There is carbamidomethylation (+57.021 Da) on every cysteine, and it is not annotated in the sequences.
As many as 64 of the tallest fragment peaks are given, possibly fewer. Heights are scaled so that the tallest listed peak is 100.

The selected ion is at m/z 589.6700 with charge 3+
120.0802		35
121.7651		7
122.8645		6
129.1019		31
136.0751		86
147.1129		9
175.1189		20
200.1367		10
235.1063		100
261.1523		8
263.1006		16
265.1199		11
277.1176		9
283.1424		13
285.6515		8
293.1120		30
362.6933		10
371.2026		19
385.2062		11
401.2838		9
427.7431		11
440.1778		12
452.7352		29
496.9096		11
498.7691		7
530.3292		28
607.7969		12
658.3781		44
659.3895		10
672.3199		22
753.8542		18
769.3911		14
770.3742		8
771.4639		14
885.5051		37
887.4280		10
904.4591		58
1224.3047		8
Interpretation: FKHENIINIQEIIR, 0.99
PTMs: none
Formula: C80H131N23O22
Theoretical neutral mass: 1765.9839 Da
Precursor mass error: +2.4 ppm
Backbone bonds with an ion: 7 of 13
Protein match: Mitogen-activated protein kinase mpk-1 (mpk-1, P39745)
Position in protein: 149-162
Species: Caenorhabditis elegans
Marked peaks: 175.1189 y1, 401.2838 y3, 530.3292 y4, 658.3781 y5, 771.4639 y6, 885.5051 y7, 769.3911 b6, 385.2062 b6^2, 498.7691 b8^2, 120.0802 immonium F

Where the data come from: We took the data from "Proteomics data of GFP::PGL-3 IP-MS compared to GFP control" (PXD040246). This one is from Caenorhabditis elegans. Experimental condition: material: embryos; treatment: heat stress (26 °C); extract: GFP-Trap immunoprecipitation. Protein cleavage by trypsin. How were the spectra acquired? On Orbitrap Exploris 480, using HCD.